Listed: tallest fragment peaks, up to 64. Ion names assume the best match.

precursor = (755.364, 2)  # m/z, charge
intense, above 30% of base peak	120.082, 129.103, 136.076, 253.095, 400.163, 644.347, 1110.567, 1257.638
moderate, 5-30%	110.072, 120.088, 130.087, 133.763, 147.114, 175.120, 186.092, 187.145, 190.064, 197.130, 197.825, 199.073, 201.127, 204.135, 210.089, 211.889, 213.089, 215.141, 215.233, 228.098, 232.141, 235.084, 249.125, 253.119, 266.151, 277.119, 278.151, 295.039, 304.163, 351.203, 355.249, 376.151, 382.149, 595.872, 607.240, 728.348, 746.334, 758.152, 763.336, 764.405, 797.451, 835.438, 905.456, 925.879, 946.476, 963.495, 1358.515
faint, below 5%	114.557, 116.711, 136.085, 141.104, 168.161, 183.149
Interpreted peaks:
mz,ion
110.07,immonium H
120.08,immonium F
175.12,y1
235.08,b2-H2O
253.10,b2
304.16,y2
382.15,b3-H2O
400.16,b3
746.33,b6
764.41,y6
835.44,y7
946.48,y8-NH3
963.50,y8
1110.57,y9
1257.64,y10
First choice: DHFFQAAFLEER, 99%
PTMs: none
Bond coverage: 7 of 11
Protein match: Pleckstrin (PLEK, P08567)
Species: Homo sapiens
Precursor neutral mass: 1508.713 Da

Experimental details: The origin of the sample is Homo sapiens. Fragmentation was carried out by HCD.